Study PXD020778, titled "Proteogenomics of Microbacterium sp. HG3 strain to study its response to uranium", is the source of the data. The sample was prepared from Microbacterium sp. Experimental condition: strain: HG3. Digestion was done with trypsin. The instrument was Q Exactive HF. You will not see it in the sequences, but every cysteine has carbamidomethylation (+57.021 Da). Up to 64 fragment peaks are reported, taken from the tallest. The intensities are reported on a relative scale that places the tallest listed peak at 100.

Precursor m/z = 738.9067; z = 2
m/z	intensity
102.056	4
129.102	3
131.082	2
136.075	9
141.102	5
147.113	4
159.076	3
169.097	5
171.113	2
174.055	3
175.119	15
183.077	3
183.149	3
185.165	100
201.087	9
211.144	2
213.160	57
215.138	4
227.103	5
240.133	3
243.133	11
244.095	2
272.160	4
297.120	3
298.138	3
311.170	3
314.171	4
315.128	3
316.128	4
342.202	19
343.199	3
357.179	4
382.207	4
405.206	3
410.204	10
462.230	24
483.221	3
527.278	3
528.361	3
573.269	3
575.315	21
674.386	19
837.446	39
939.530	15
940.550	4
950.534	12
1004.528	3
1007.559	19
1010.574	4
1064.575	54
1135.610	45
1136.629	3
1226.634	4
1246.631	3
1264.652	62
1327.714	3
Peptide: VIEAGGLYVLGTER (0.99)
Modified residues: none | Calculated mass: 1475.7984 Da | Precursor mass error: +0.3 ppm | Backbone bonds with an ion: 11 of 13 | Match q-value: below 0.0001 | Measured neutral mass: 1475.799 Da | Order not shown by the fragments: V1-I2, T12-E13
Explained peaks:
185.165 a2
1264.652 y12
213.160 b2
1064.575 y10
1135.610 y11
837.446 y7
462.230 y4
575.315 y5
342.202 b3
674.386 y6
1007.559 y9
175.119 y1
950.534 y8
243.133 IE internal
136.075 imm. Y
201.087 EA internal
314.171 IEA internal
215.138 IE-CO internal
102.056 imm. E
272.160 LGT internal
527.278 b6
1246.631 y12-H2O
315.128 EAGG internal
183.077 EA-H2O internal
159.076 GT internal
405.206 y3
171.113 GL internal
131.082 GT-CO internal